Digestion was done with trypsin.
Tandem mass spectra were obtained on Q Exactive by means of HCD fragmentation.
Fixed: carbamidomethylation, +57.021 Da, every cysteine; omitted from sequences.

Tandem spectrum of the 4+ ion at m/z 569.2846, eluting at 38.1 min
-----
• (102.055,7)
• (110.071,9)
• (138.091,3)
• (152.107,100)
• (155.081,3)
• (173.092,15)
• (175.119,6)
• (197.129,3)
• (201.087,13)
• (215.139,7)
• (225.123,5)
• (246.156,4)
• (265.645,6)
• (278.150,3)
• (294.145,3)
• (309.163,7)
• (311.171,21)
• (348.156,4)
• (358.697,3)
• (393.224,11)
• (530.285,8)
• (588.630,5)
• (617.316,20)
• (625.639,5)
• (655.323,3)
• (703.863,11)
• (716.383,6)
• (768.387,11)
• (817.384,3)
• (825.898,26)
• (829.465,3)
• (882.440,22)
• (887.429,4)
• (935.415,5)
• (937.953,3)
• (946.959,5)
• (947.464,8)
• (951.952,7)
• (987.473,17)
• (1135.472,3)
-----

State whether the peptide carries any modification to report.
Yes, modified as follows: crotonylation on K2.

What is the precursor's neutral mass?
The m/z less the proton mass (1.00728), all multiplied by 4, is 2273.109 Da.

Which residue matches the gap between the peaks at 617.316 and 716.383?
Spacing 99.067 -> valine (V), residue mass 99.068.

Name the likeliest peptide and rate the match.
1. NK[Crotonyl]AELDEYREELVSHFAR [99%]

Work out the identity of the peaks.
| m/z | ion |
|---|---|
| 102.055 | imm E |
| 110.071 | imm H |
| 173.092 | internal AE-CO |
| 175.119 | y1 |
| 201.087 | internal AE |
| 246.156 | y2 |
| 265.645 | y4(2+) |
| 294.145 | b2-NH3 |
| 309.163 | y5(2+) |
| 311.171 | b2 |
| 358.697 | y6(2+) |
| 393.224 | y3 |
| 530.285 | y4 |
| 588.630 | y14(3+) |
| 617.316 | y5 |
| 655.323 | y16(3+) |
| 703.863 | y11(2+) |
| 716.383 | y6 |
| 768.387 | y12(2+) |
| 817.384 | y13-NH3(2+) |
| 825.898 | y13(2+) |
| 829.465 | y7 |
| 882.440 | y14(2+) |
| 937.953 | y15-H2O(2+) |
| 946.959 | y15(2+) |
| 947.464 | y15(2+) 13C |

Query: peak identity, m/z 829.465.
The m/z 829.465 peak is y7, meaning the last 7 residues (LVSHFAR), charge 1+.

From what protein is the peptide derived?
Z-ring associated protein G (zapG, P0ADW5), residues 41 to 58.

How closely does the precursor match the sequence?
The theoretical value, m/z 569.2842, yields a relative error of +0.7 ppm.

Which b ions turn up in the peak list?
b2.